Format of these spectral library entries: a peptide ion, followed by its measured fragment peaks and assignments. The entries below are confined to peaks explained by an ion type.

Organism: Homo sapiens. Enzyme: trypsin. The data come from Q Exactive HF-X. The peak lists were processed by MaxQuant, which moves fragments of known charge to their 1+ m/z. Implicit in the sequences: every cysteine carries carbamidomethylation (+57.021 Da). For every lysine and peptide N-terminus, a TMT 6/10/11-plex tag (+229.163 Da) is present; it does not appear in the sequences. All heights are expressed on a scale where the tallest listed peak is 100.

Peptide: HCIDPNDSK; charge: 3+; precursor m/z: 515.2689
m/z=789.430 rel=24.5 assignment=y5 / m/z=772.404 rel=7.1 assignment=y5-NH3 / m/z=755.370 rel=100.0 assignment=b4 / m/z=692.378 rel=22.8 assignment=y4 / m/z=675.352 rel=10.8 assignment=y4-NH3 /
m/z=640.344 rel=12.9 assignment=b3 / m/z=612.349 rel=37.7 assignment=a3 / m/z=578.335 rel=28.2 assignment=y3 / m/z=527.260 rel=70.5 assignment=b2 / m/z=499.265 rel=43.6 assignment=a2 /
m/z=463.308 rel=50.5 assignment=y2 / m/z=376.276 rel=35.1 assignment=y1 / m/z=367.229 rel=59.5 assignment=b1 / m/z=339.234 rel=10.9 assignment=a1 / m/z=338.182 rel=4.8 assignment=y4-NH3++ /
m/z=327.130 rel=8.8 assignment=DPN internal / m/z=230.170 rel=89.5 assignment=whole tag / m/z=133.043 rel=18.3 assignment=imm C(cam) / m/z=110.071 rel=11.1 assignment=imm H
Certainty: 99%